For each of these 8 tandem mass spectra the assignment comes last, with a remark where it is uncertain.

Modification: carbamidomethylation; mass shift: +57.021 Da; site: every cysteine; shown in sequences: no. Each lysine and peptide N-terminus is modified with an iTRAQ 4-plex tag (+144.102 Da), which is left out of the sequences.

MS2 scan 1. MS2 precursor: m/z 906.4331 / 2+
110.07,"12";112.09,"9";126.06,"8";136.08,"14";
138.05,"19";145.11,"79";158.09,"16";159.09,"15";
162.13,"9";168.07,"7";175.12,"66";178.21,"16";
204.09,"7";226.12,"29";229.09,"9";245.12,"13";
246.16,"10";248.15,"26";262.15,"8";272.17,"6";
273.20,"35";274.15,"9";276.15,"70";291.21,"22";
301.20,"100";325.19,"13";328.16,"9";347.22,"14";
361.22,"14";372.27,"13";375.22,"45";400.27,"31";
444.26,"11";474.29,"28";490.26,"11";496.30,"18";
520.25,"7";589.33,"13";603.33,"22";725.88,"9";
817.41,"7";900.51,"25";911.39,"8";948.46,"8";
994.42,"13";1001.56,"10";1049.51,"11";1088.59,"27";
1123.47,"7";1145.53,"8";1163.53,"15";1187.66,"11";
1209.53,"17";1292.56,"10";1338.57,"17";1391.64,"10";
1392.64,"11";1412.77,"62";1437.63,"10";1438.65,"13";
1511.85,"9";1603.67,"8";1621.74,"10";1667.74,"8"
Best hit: MVVECTMNNVVS[Formyl]TR
ID confidence: 60%
Alternatives: MVVECTMNNVVST[Formyl]R (prob. 25%)
Organism: Mus musculus
Annotation for the leading candidate:
110.07,"12" n/a;112.09,"9" R-NH3 immonium;126.06,"8" n/a;136.08,"14" n/a;
138.05,"19" n/a;145.11,"79" tag ion;158.09,"16" y1-NH3;159.09,"15" n/a;
162.13,"9" n/a;168.07,"7" n/a;175.12,"66" y1;178.21,"16" n/a;
204.09,"7" n/a;226.12,"29" n/a;229.09,"9" n/a;245.12,"13" n/a;
246.16,"10" n/a;248.15,"26" a1;262.15,"8" n/a;272.17,"6" n/a;
273.20,"35" n/a;274.15,"9" n/a;276.15,"70" b1;291.21,"22" n/a;
301.20,"100" n/a;325.19,"13" n/a;328.16,"9" internal NNV;347.22,"14" a2;
361.22,"14" n/a;372.27,"13" n/a;375.22,"45" b2;400.27,"31" n/a;
444.26,"11" n/a;474.29,"28" b3;490.26,"11" y4;496.30,"18" n/a;
520.25,"7" n/a;589.33,"13" y5;603.33,"22" b4;725.88,"9" n/a;
817.41,"7" y7;900.51,"25" n/a;911.39,"8" n/a;948.46,"8" y8;
994.42,"13" n/a;1001.56,"10" n/a;1049.51,"11" y9;1088.59,"27" n/a;
1123.47,"7" n/a;1145.53,"8" n/a;1163.53,"15" n/a;1187.66,"11" n/a;
1209.53,"17" y10;1292.56,"10" n/a;1338.57,"17" y11;1391.64,"10" n/a;
1392.64,"11" n/a;1412.77,"62" n/a;1437.63,"10" y12;1438.65,"13" n/a;
1511.85,"9" n/a;1603.67,"8" n/a;1621.74,"10" n/a;1667.74,"8" n/a

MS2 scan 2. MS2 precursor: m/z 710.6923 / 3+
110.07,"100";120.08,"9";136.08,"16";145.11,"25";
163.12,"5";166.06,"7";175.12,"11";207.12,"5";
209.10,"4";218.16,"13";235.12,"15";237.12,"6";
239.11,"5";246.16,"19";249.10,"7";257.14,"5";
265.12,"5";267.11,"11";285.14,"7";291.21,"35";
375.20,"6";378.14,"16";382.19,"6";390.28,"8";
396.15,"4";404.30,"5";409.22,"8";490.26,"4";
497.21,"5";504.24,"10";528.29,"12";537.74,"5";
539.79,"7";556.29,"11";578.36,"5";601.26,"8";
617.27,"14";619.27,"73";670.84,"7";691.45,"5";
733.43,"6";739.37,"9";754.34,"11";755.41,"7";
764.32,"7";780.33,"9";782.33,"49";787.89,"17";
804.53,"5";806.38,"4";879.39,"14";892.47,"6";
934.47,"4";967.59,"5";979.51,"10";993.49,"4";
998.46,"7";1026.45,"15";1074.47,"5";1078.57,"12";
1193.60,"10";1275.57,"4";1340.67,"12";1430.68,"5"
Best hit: no peptide assigned

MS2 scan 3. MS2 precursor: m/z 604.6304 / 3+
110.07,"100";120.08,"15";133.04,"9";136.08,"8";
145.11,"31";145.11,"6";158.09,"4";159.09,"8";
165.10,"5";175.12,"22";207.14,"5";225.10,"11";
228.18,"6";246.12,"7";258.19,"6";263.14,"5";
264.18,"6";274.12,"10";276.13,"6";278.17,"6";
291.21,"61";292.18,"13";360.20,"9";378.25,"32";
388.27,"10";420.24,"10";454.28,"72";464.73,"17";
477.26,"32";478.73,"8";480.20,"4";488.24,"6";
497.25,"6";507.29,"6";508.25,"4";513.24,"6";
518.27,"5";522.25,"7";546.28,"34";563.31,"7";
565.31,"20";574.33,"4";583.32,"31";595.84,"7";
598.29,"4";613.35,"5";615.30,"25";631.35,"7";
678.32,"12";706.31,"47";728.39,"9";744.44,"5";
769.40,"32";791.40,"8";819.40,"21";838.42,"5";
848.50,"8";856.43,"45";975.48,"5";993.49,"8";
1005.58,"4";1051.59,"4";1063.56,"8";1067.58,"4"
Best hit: FQGS[Dehydrated]CLHSWEYK
ID confidence: 90%
Alternatives: -
Elemental formula: C78[13C]6H118N20[15N]2O21S; Precursor error: -0.6 ppm; Organism: Mus musculus
Annotation:
110.07,"100" H immonium;120.08,"15" F immonium;133.04,"9" C(cam) immonium;136.08,"8" Y immonium;
145.11,"31" tag ion;145.11,"6" n/a;158.09,"4" n/a;159.09,"8" W immonium;
165.10,"5" n/a;175.12,"22" n/a;207.14,"5" n/a;225.10,"11" internal HS;
228.18,"6" n/a;246.12,"7" internal SW-CO;258.19,"6" n/a;263.14,"5" n/a;
264.18,"6" a1;274.12,"10" internal SW;276.13,"6" n/a;278.17,"6" n/a;
291.21,"61" y1;292.18,"13" b1;360.20,"9" n/a;378.25,"32" n/a;
388.27,"10" n/a;420.24,"10" b2;454.28,"72" y2;464.73,"17" n/a;
477.26,"32" b3;478.73,"8" b7^2+;480.20,"4" internal S[Dehydrated]CLH;488.24,"6" y6-H2O^2+;
497.25,"6" y6^2+;507.29,"6" n/a;508.25,"4" n/a;513.24,"6" b8-H2O^2+;
518.27,"5" n/a;522.25,"7" b8^2+;546.28,"34" b4;563.31,"7" n/a;
565.31,"20" y3-H2O;574.33,"4" n/a;583.32,"31" y3;595.84,"7" n/a;
598.29,"4" n/a;613.35,"5" n/a;615.30,"25" n/a;631.35,"7" n/a;
678.32,"12" a5;706.31,"47" b5;728.39,"9" n/a;744.44,"5" n/a;
769.40,"32" y4;791.40,"8" a6;819.40,"21" b6;838.42,"5" y5-H2O;
848.50,"8" n/a;856.43,"45" y5;975.48,"5" y6-H2O;993.49,"8" y6;
1005.58,"4" n/a;1051.59,"4" n/a;1063.56,"8" n/a;1067.58,"4" n/a

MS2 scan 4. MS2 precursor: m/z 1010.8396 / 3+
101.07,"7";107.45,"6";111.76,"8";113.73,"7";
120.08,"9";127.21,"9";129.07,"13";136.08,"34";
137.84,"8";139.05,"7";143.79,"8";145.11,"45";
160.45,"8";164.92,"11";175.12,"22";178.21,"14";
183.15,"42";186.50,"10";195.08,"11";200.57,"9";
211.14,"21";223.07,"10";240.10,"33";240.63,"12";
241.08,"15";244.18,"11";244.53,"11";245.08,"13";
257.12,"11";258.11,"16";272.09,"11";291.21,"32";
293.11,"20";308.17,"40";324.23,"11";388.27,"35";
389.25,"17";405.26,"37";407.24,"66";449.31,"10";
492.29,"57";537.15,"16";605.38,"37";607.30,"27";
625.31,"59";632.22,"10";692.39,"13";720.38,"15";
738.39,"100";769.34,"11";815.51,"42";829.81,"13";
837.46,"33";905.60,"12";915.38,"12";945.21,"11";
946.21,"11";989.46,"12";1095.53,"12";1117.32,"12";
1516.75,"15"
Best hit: YVW[Dioxidation]LVYEQEQPLSCDEPILSNK
ID confidence: 40%
Alternatives: -
Annotation:
101.07,"7" Q immonium;107.45,"6" n/a;111.76,"8" n/a;113.73,"7" n/a;
120.08,"9" n/a;127.21,"9" n/a;129.07,"13" n/a;136.08,"34" Y immonium;
137.84,"8" n/a;139.05,"7" n/a;143.79,"8" n/a;145.11,"45" tag ion;
160.45,"8" n/a;164.92,"11" n/a;175.12,"22" n/a;178.21,"14" n/a;
183.15,"42" internal PL-CO;186.50,"10" n/a;195.08,"11" n/a;200.57,"9" n/a;
211.14,"21" internal PL;223.07,"10" n/a;240.10,"33" internal EQ-H2O;240.63,"12" n/a;
241.08,"15" n/a;244.18,"11" n/a;244.53,"11" n/a;245.08,"13" internal DE;
257.12,"11" n/a;258.11,"16" internal EQ;272.09,"11" n/a;291.21,"32" y1;
293.11,"20" internal YE;308.17,"40" b1;324.23,"11" internal PIL;388.27,"35" n/a;
389.25,"17" n/a;405.26,"37" y2;407.24,"66" b2;449.31,"10" n/a;
492.29,"57" y3;537.15,"16" n/a;605.38,"37" y4;607.30,"27" b3-H2O;
625.31,"59" b3;632.22,"10" n/a;692.39,"13" n/a;720.38,"15" b4-H2O;
738.39,"100" b4;769.34,"11" n/a;815.51,"42" y6;829.81,"13" n/a;
837.46,"33" b5;905.60,"12" n/a;915.38,"12" n/a;945.21,"11" n/a;
946.21,"11" n/a;989.46,"12" n/a;1095.53,"12" n/a;1117.32,"12" n/a;
1516.75,"15" n/a

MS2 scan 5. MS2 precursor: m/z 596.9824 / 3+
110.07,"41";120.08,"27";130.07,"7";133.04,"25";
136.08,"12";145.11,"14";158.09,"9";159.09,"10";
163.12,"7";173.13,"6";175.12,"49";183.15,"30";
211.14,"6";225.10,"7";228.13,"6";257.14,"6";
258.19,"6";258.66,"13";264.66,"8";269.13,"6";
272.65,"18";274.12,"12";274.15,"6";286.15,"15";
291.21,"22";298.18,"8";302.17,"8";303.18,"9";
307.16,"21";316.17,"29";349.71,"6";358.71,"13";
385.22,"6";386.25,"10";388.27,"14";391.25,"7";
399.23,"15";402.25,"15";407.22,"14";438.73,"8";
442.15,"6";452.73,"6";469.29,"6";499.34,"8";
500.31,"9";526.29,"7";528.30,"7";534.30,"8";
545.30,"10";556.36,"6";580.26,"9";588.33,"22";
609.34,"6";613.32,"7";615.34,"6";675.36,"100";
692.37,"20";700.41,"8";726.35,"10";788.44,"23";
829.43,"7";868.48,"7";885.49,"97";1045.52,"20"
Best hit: VFH[Oxidation]SLCPISWVQR
ID confidence: 55%
Alternatives: -
Annotation:
110.07,"41" H immonium;120.08,"27" F immonium;130.07,"7" n/a;133.04,"25" C(cam) immonium;
136.08,"12" n/a;145.11,"14" tag ion;158.09,"9" y1-NH3;159.09,"10" W immonium;
163.12,"7" n/a;173.13,"6" n/a;175.12,"49" y1;183.15,"30" internal PI-CO;
211.14,"6" internal PI;225.10,"7" n/a;228.13,"6" internal VQ;257.14,"6" n/a;
258.19,"6" n/a;258.66,"13" n/a;264.66,"8" n/a;269.13,"6" n/a;
272.65,"18" b3^2+;274.12,"12" internal SW;274.15,"6" n/a;286.15,"15" y2-NH3;
291.21,"22" n/a;298.18,"8" internal PIS;302.17,"8" n/a;303.18,"9" y2;
307.16,"21" b4-H2O^2+;316.17,"29" b4^2+;349.71,"6" n/a;358.71,"13" n/a;
385.22,"6" y3-NH3;386.25,"10" n/a;388.27,"14" n/a;391.25,"7" b2;
399.23,"15" n/a;402.25,"15" y3;407.22,"14" n/a;438.73,"8" n/a;
442.15,"6" n/a;452.73,"6" b6^2+;469.29,"6" n/a;499.34,"8" n/a;
500.31,"9" n/a;526.29,"7" b3-H2O;528.30,"7" n/a;534.30,"8" n/a;
545.30,"10" n/a;556.36,"6" n/a;580.26,"9" n/a;588.33,"22" y4;
609.34,"6" n/a;613.32,"7" b4-H2O;615.34,"6" n/a;675.36,"100" y5;
692.37,"20" n/a;700.41,"8" n/a;726.35,"10" n/a;788.44,"23" y6;
829.43,"7" n/a;868.48,"7" n/a;885.49,"97" y7;1045.52,"20" y8

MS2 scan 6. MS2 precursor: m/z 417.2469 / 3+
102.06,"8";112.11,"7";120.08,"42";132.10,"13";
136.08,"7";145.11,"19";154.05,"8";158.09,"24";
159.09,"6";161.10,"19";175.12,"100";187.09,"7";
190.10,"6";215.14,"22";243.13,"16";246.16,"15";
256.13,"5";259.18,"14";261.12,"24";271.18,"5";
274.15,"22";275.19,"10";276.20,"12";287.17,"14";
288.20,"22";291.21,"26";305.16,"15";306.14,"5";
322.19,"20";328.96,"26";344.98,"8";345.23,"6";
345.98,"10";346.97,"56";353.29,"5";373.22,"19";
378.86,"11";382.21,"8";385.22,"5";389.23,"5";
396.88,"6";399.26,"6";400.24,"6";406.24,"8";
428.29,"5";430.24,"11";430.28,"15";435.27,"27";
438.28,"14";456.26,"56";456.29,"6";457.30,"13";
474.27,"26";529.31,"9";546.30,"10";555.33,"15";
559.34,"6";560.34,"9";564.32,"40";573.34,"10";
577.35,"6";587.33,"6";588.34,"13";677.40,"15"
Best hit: Q[Deamidated]VTVLELFR
ID confidence: 99%
Alternatives: -
Elemental formula: C55[13C]3H96N13[15N]O16; Precursor error: -0.9 ppm; Organism: Mus musculus
Annotation:
102.06,"8" E immonium;112.11,"7" n/a;120.08,"42" F immonium;132.10,"13" n/a;
136.08,"7" n/a;145.11,"19" tag ion;154.05,"8" n/a;158.09,"24" y1-NH3;
159.09,"6" n/a;161.10,"19" n/a;175.12,"100" y1;187.09,"7" n/a;
190.10,"6" n/a;215.14,"22" internal LE-CO;243.13,"16" internal LE;246.16,"15" a1;
256.13,"5" n/a;259.18,"14" n/a;261.12,"24" n/a;271.18,"5" n/a;
274.15,"22" b1;275.19,"10" n/a;276.20,"12" n/a;287.17,"14" n/a;
288.20,"22" n/a;291.21,"26" n/a;305.16,"15" y2-NH3;306.14,"5" n/a;
322.19,"20" y2;328.96,"26" n/a;344.98,"8" n/a;345.23,"6" a2;
345.98,"10" n/a;346.97,"56" n/a;353.29,"5" n/a;373.22,"19" b2;
378.86,"11" n/a;382.21,"8" n/a;385.22,"5" n/a;389.23,"5" n/a;
396.88,"6" n/a;399.26,"6" n/a;400.24,"6" n/a;406.24,"8" n/a;
428.29,"5" n/a;430.24,"11" n/a;430.28,"15" n/a;435.27,"27" y3;
438.28,"14" n/a;456.26,"56" b3-H2O;456.29,"6" n/a;457.30,"13" n/a;
474.27,"26" b3;529.31,"9" n/a;546.30,"10" y4-H2O;555.33,"15" b4-H2O;
559.34,"6" n/a;560.34,"9" n/a;564.32,"40" y4;573.34,"10" b4;
577.35,"6" n/a;587.33,"6" n/a;588.34,"13" n/a;677.40,"15" y5

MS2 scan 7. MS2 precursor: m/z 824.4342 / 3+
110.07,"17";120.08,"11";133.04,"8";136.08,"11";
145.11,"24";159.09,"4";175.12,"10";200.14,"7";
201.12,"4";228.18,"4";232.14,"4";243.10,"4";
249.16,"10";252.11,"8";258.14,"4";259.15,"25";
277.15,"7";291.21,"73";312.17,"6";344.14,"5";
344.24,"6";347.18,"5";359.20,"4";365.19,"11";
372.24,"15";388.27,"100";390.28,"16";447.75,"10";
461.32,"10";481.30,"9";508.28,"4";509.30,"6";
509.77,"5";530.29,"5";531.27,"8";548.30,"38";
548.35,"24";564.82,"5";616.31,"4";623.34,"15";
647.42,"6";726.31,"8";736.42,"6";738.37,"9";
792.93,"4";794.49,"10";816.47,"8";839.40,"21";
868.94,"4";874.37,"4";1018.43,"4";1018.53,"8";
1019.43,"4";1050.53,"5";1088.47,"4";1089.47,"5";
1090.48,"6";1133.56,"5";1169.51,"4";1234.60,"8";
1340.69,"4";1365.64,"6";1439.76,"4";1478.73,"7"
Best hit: NLHNITGVLMTDSDFVSAVK, carrying a sodium ion in place of a proton (+21.982 Da) at an undetermined site
ID confidence: 90%
Alternatives: -
Annotation:
110.07,"17" H immonium;120.08,"11" F immonium;133.04,"8" n/a;136.08,"11" n/a;
145.11,"24" tag ion;159.09,"4" n/a;175.12,"10" n/a;200.14,"7" n/a;
201.12,"4" n/a;228.18,"4" n/a;232.14,"4" n/a;243.10,"4" n/a;
249.16,"10" n/a;252.11,"8" internal HN;258.14,"4" internal TGV;259.15,"25" b1;
277.15,"7" n/a;291.21,"73" y1;312.17,"6" b4^2+;344.14,"5" n/a;
344.24,"6" a2;347.18,"5" n/a;359.20,"4" n/a;365.19,"11" internal LHN;
372.24,"15" b2;388.27,"100" n/a;390.28,"16" y2;447.75,"10" b7^2+;
461.32,"10" y3;481.30,"9" a3;508.28,"4" n/a;509.30,"6" b3;
509.77,"5" n/a;530.29,"5" n/a;531.27,"8" n/a;548.30,"38" n/a;
548.35,"24" y4;564.82,"5" n/a;616.31,"4" n/a;623.34,"15" b4;
647.42,"6" y5;726.31,"8" n/a;736.42,"6" b5;738.37,"9" b12^2+;
792.93,"4" n/a;794.49,"10" y6;816.47,"8" n/a;839.40,"21" b14^2+;
868.94,"4" n/a;874.37,"4" n/a;1018.43,"4" n/a;1018.53,"8" n/a;
1019.43,"4" n/a;1050.53,"5" y18^2+;1088.47,"4" n/a;1089.47,"5" n/a;
1090.48,"6" n/a;1133.56,"5" y9;1169.51,"4" n/a;1234.60,"8" y10;
1340.69,"4" n/a;1365.64,"6" y11;1439.76,"4" n/a;1478.73,"7" y12

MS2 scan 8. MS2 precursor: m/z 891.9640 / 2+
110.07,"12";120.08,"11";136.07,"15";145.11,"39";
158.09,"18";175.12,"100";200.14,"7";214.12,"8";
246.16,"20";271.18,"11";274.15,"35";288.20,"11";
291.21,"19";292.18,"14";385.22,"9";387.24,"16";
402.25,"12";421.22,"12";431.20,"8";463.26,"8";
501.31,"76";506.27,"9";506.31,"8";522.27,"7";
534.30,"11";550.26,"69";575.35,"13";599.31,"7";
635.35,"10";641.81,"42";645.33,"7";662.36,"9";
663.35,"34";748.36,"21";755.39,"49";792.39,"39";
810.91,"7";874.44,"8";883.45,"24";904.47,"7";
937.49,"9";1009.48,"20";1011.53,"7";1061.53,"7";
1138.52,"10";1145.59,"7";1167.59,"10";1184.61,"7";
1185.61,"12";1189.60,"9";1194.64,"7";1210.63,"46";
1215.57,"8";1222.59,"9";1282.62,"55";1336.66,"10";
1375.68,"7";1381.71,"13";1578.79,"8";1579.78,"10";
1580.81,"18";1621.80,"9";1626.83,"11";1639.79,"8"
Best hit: ELFQNQLQDVNLR and a sodium ion in place of a proton (+21.982 Da), position not fixed by the fragments
ID confidence: 90%
Alternatives: -
Organism: Mus musculus
Annotation:
110.07,"12" n/a;120.08,"11" F immonium;136.07,"15" n/a;145.11,"39" tag ion;
158.09,"18" y1-NH3;175.12,"100" y1;200.14,"7" n/a;214.12,"8" internal VN;
246.16,"20" a1;271.18,"11" y2-NH3;274.15,"35" b1;288.20,"11" y2;
291.21,"19" n/a;292.18,"14" n/a;385.22,"9" y3-NH3;387.24,"16" b2;
402.25,"12" y3;421.22,"12" n/a;431.20,"8" n/a;463.26,"8" n/a;
501.31,"76" y4;506.27,"9" n/a;506.31,"8" a3;522.27,"7" n/a;
534.30,"11" b3;550.26,"69" n/a;575.35,"13" n/a;599.31,"7" n/a;
635.35,"10" n/a;641.81,"42" n/a;645.33,"7" b4-NH3;662.36,"9" b4;
663.35,"34" n/a;748.36,"21" n/a;755.39,"49" y12^2+;792.39,"39" n/a;
810.91,"7" n/a;874.44,"8" n/a;883.45,"24" p-NH3^2+;904.47,"7" b6;
937.49,"9" n/a;1009.48,"20" n/a;1011.53,"7" n/a;1061.53,"7" n/a;
1138.52,"10" n/a;1145.59,"7" n/a;1167.59,"10" n/a;1184.61,"7" n/a;
1185.61,"12" n/a;1189.60,"9" n/a;1194.64,"7" n/a;1210.63,"46" n/a;
1215.57,"8" n/a;1222.59,"9" n/a;1282.62,"55" b9;1336.66,"10" n/a;
1375.68,"7" n/a;1381.71,"13" n/a;1578.79,"8" n/a;1579.78,"10" n/a;
1580.81,"18" n/a;1621.80,"9" n/a;1626.83,"11" n/a;1639.79,"8" n/a

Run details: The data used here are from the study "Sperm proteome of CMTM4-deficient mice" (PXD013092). Species of origin: Mus musculus. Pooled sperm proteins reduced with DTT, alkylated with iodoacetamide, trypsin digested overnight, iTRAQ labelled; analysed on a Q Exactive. Recorded for this sample: material: sperm; itraq mix: Cmtm4 knockout and wild type. Protease: trypsin. Instrument used: Q Exactive.